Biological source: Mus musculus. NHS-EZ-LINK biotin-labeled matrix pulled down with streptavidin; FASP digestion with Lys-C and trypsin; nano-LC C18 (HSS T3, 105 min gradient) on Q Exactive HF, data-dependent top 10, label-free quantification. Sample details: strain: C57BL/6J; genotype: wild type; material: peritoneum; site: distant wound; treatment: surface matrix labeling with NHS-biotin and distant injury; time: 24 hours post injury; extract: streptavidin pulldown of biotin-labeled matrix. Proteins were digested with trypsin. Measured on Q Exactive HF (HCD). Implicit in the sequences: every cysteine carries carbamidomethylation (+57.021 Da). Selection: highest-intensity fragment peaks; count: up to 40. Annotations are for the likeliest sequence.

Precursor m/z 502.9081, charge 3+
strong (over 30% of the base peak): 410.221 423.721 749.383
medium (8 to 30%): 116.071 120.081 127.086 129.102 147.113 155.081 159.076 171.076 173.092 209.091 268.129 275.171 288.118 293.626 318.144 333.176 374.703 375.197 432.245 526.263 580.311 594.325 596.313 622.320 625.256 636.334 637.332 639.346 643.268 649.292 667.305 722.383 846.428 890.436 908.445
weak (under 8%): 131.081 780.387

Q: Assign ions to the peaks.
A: [(749.383, "y7"), (423.721, "y8 2+"), (846.428, "y8"), (159.076, "b2"), (127.086, "int(GP-CO)"), (333.176, "y3"), (643.268, "b8-H2O"), (636.334, "y6"), (268.129, "int(GPP[Oxidation])"), (155.081, "int(GP)"), (318.144, "int(P[Oxidation]GF)"), (432.245, "y4"), (147.113, "y1"), (375.197, "y7 2+"), (129.102, "y1-H2O"), (120.081, "F immonium"), (171.076, "int(P[Oxidation]G)"), (288.118, "b3"), (131.081, "a2")]

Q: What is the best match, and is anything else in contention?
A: TGETGASGPP[Oxidation]GFVGEK
Certainty: strong, 90%

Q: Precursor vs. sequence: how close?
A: The theoretical m/z is 502.9072, which gives an error of +1.8 ppm.